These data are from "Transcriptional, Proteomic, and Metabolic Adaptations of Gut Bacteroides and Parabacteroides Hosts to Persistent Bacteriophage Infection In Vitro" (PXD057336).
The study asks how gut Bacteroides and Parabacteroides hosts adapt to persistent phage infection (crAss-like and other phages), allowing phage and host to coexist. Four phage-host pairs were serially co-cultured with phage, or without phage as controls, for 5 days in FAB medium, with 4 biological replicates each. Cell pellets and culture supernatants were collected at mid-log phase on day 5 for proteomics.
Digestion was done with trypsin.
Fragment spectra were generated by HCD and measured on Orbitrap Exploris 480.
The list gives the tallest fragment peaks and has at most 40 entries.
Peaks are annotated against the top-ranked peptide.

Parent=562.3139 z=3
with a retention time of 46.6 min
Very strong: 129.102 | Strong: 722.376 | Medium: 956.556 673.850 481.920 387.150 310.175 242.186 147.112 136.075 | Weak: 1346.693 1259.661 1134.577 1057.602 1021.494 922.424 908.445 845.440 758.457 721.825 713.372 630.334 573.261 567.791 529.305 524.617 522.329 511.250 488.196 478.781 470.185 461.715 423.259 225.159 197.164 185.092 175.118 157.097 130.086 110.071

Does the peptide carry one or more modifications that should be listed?
No.

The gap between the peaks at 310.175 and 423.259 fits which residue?
They sit 113.084 apart, and that matches leucine or isoleucine (L/I) (residue mass 113.084).

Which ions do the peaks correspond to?
147.112 (y1 +K), 310.175 (y2 +Y), 423.259 (y3 +L), 522.329 (y4 +V), 758.457 (y6 +HV), 956.556 (y8 +PT), 478.781 (y8++), 1057.602 (y9 +T), 529.305 (y9++), 1259.661 (y11 +SD), 630.334 (y11++), 1346.693 (y12 +S), 673.850 (y12++), 722.376 (y13++ +P), 481.920 (y13+++), 524.617 (y14+++ +K), 242.186 (b2 +LK), 129.102 (y1-H2O), 130.086 (y1-NH3), 713.372 (y13-H2O++), 225.159 (b2-NH3), 157.097 (internal-PS-CO), 185.092 (internal-PS), 387.150 (internal-PSSD), 488.196 (internal-PSSDT), 110.071 (immonium H), 136.075 (immonium Y)

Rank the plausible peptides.
LKPSSDTPTHVVLYK, 99%